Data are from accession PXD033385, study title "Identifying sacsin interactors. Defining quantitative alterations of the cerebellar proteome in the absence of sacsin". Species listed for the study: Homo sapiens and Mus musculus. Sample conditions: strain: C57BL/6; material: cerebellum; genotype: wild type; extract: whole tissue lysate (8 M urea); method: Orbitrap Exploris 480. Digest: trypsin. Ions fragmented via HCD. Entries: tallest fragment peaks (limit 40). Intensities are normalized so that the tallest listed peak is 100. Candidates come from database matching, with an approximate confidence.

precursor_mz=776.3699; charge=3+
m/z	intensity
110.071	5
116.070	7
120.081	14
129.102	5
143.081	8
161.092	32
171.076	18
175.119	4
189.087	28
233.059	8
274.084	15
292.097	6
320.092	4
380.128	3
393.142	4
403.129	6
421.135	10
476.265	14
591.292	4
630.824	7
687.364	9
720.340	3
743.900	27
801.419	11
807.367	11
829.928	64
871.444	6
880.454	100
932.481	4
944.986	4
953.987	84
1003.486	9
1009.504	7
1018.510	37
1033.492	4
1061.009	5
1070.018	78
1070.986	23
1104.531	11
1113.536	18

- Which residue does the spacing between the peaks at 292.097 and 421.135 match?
  The difference is 129.038, which corresponds to glutamate (E), residue mass 129.043.

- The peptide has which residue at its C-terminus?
  Arginine, symbol R.

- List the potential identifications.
  TSCEFTGDILRTPVSEDMLGR
Assignment confidence: 99%

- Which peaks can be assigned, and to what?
  120.081 is immonium F, 161.092 is a(2), 171.076 is b(2)-H2O, 175.119 is y(1), 189.087 is b(2), 233.059 is internal CE, 274.084 is b(3)-H2O, 292.097 is b(3), 320.092 is internal SCE, 380.128 is internal CEF, 393.142 is a(4), 403.129 is b(4)-H2O, 421.135 is b(4), 476.265 is y(4), 591.292 is y(5), 630.824 is y(11) 2+, 687.364 is y(12) 2+, 720.340 is y(6), 743.900 is y(13) 2+, 801.419 is y(14) 2+, 807.367 is y(7), 829.928 is y(15) 2+, 871.444 is y(16)-H2O 2+, 880.454 is y(16) 2+, 944.986 is y(17)-H2O 2+, 953.987 is y(17) 2+, 1003.486 is y(9), 1009.504 is y(18)-H2O 2+, 1018.510 is y(18) 2+, 1061.009 is y(19)-H2O 2+, 1070.018 is y(19) 2+, 1104.531 is y(10), 1113.536 is y(20) 2+

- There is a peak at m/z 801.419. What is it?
  m/z: 801.419 | Ion: y(14) 2+ | Description: the last 14 residues (DILRTPVSEDMLGR), charge 2+